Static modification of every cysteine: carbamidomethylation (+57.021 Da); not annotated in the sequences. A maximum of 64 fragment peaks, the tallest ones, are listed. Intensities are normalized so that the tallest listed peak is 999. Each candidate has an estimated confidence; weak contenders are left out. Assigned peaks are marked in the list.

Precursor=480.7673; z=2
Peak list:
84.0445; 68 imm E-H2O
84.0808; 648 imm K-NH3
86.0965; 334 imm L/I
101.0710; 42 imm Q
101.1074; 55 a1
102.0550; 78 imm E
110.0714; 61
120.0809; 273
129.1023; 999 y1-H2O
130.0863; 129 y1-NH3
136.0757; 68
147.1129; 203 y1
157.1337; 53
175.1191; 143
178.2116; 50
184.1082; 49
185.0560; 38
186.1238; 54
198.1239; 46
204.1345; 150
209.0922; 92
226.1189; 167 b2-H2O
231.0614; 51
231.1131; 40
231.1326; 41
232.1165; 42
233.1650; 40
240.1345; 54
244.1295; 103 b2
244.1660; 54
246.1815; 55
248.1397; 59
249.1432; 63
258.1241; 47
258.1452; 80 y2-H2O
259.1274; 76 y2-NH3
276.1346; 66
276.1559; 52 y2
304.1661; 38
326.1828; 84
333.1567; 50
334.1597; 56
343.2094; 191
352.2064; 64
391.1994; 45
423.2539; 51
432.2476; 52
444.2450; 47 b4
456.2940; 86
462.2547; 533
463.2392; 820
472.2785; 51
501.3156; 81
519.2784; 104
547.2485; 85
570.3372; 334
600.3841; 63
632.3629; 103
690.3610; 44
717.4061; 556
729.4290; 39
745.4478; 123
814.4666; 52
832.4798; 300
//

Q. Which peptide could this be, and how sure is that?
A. {"KN[Deamidated]SILQEK": "90%"}

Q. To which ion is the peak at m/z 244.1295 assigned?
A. Identity of m/z 244.1295: b2 - the first 2 residues (KN), charge 1+.

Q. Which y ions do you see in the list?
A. y1 and y2.